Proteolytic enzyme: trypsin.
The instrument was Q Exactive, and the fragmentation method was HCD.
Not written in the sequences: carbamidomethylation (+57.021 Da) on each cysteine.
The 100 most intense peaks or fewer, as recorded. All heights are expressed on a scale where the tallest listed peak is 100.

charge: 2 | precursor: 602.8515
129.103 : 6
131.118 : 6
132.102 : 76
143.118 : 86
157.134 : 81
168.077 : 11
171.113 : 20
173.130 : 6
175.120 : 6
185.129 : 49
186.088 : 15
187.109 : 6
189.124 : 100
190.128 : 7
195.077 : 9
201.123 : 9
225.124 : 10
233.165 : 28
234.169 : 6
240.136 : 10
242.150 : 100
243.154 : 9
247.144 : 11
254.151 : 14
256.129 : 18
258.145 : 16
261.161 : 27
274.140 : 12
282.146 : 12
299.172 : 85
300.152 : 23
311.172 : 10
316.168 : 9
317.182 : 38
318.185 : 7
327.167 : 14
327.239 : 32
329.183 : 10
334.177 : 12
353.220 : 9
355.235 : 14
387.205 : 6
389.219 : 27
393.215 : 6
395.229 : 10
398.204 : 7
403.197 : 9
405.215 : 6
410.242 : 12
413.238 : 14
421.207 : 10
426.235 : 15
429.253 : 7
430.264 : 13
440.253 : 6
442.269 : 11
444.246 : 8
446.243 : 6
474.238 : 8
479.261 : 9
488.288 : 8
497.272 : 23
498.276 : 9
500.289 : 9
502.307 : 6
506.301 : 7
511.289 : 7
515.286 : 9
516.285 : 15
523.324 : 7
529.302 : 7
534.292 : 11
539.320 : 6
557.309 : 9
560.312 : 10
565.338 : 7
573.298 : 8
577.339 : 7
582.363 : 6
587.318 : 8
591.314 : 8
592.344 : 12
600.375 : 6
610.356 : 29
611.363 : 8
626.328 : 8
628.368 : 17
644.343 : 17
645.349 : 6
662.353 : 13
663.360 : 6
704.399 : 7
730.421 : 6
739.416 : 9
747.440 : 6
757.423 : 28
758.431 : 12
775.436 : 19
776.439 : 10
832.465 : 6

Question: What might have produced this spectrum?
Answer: ALGISSVFLQGL, 99%

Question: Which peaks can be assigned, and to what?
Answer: 132.102 = y1, 157.134 = a2, 171.113 = y2-H2O, 173.130 = int(IS-CO), 185.129 = b2, 186.088 = int(QG), 187.109 = int(SV), 189.124 = y2, 190.128 = y2+i, 201.123 = int(IS), 233.165 = int(FL-CO), 234.169 = int(FL-CO)+i, 240.136 = int(GIS-H2O), 242.150 = b3, 243.154 = b3+i, 247.144 = int(VF), 256.129 = int(SSV-H2O), 258.145 = int(GIS), 261.161 = int(FL), 274.140 = int(SSV), 299.172 = y3-H2O, 300.152 = y3-NH3, 316.168 = int(SVF-H2O), 317.182 = y3, 318.185 = y3+i, 327.239 = a4, 334.177 = int(SVF), 355.235 = b4, 389.219 = int(FLQ), 413.238 = y4-NH3, 421.207 = int(SSVF), 430.264 = y4, 442.269 = b5, 446.243 = int(FLQG), 488.288 = int(VFLQ), 511.289 = b6-H2O, 529.302 = b6, 560.312 = y5-NH3, 577.339 = y5, 600.375 = a7, 610.356 = b7-H2O, 611.363 = b7-H2O+i, 628.368 = b7, 747.440 = a8, 757.423 = b8-H2O, 758.431 = b8-H2O+i, 775.436 = b8, 776.439 = b8+i, 832.465 = y8-H2O